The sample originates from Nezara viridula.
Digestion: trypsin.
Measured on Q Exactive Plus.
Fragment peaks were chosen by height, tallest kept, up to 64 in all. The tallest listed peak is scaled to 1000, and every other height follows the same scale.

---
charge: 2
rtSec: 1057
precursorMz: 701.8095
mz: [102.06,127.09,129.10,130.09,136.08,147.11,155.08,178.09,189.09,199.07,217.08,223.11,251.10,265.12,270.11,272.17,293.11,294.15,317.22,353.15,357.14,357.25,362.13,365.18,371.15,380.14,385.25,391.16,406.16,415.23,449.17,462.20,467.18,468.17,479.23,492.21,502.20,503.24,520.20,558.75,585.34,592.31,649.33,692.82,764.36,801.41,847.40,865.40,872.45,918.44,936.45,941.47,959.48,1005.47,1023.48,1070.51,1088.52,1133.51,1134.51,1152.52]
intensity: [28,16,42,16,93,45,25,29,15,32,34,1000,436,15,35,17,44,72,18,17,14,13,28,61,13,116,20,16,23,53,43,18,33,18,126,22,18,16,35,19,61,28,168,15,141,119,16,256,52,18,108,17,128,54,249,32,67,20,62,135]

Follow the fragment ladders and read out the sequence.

Since the precursor at m/z 701.8095 has charge 2+, its neutral mass is 1401.604 Da.

The y ladder begins at 19.018 (water plus a proton) and is read from the C-terminus:
y1 147.11: +128.09 = K
y2 294.15: +147.04 = M(+15.99)
y3 365.18: +71.03 = A
y4 479.23: +114.05 = N
y5 592.31: +113.08 = L/I
y6 649.33: +57.02 = G
y7 764.36: +115.03 = D
y8 865.40: +101.04 = T
y9 936.45: +71.05 = A
y10 1023.48: +87.03 = S
y11 1152.52: +129.04 = E
Gap from the last y ion to MH+: 250.09 = perhaps S + Y (order unknown)

Here is the b series, read from the N-terminus and starting from a proton (1.007):
b2 251.10: +250.09 = perhaps S + Y (order unknown)
b3 380.14: +129.04 = E
b4 467.18: +87.04 = S

What the steps support is [250.09 Da]ESATDGLNAM[+15.9949]K; they leave the rest open. L = Leu or Ile.

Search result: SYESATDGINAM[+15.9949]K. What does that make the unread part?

250.09: SY, 250.095 by calculation
The whole peptide comes to 1401.608 Da, against 1401.604 measured.

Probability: 99%
Explained peaks:
- immonium E, 102.06
- y1-H2O+, 129.10
- y1-NH3+, 130.09
- immonium Y, 136.08
- y1+, 147.11
- internal-ES-CO, 189.09
- internal-ES-H2O, 199.07
- internal-ES, 217.08
- a2+, 223.11
- b2+, 251.10
- internal-YE-CO, 265.12
- internal-YE, 293.11
- y2+, 294.15
- b3-H2O+, 362.13
- y3+, 365.18
- b3+, 380.14
- y4-CH4SO+, 415.23
- b4-H2O+, 449.17
- y4-NH3+, 462.20
- b4+, 467.18
- y4+, 479.23
- y10-H2O++, 503.24
- b5-H2O+, 520.20
- y6-CH4SO+, 585.34
- y5+, 592.31
- y6+, 649.33
- y7+, 764.36
- y8-CH4SO+, 801.41
- y8-H2O+, 847.40
- y8+, 865.40
- y9-CH4SO+, 872.45
- y9+, 936.45
- y10-CH4SO+, 959.48
- y10-H2O+, 1005.47
- y10+, 1023.48
- y11-CH4SO+, 1088.52
- y11-H2O+, 1134.51
- y11+, 1152.52